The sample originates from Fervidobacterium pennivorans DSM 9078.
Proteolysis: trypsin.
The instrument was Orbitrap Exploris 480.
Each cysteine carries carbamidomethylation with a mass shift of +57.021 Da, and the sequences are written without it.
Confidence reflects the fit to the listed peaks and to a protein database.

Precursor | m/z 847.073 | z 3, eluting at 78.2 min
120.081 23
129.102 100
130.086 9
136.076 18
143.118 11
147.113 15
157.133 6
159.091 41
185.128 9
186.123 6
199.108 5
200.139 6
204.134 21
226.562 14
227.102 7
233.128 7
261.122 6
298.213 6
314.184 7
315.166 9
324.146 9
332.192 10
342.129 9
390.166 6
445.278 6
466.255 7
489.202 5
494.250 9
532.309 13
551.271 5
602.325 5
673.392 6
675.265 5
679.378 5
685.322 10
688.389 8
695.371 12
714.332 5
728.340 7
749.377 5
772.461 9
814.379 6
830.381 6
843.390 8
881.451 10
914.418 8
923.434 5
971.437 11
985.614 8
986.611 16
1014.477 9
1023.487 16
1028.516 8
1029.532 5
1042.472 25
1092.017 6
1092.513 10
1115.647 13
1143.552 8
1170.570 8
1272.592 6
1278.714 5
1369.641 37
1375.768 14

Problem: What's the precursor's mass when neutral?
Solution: Take the m/z, subtract 1.00728, multiply what remains by 3, and you get 2538.197 Da.

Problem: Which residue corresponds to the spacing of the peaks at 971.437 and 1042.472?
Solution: The observed gap, 71.035, agrees with the residue mass of alanine (A), 71.037.

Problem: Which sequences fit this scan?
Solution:
* GIWHGYEAGAKPEDFWYSLQGK 99%

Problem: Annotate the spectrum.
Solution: 120.08 (Imm-F); 129.10 (y1-H2O); 130.09 (y1-NH3); 136.08 (Imm-Y); 143.12 (a2); 147.11 (y1); 159.09 (Imm-W); 186.12 (y2-H2O); 199.11 (int. PE-CO); 200.14 (int. AK); 204.13 (y2); 227.10 (int. PE); 314.18 (y3-H2O); 315.17 (y3-NH3); 324.15 (int. WH); 332.19 (y3); 342.13 (int. PED); 445.28 (y4); 466.26 (a4); 494.25 (b4); 532.31 (y5); 551.27 (b5); 685.32 (y11^2+); 695.37 (y6); 714.33 (b6); 728.34 (y19^3+); 749.38 (y12^2+); 881.45 (y7); 914.42 (b8); 971.44 (b9); 1014.48 (y18-H2O^2+); 1023.49 (y18^2+); 1028.52 (y8); 1042.47 (b10); 1092.02 (y19^2+); 1092.51 (y19^2+ isotope); 1143.55 (y9); 1170.57 (b11); 1272.59 (y10); 1369.64 (y11)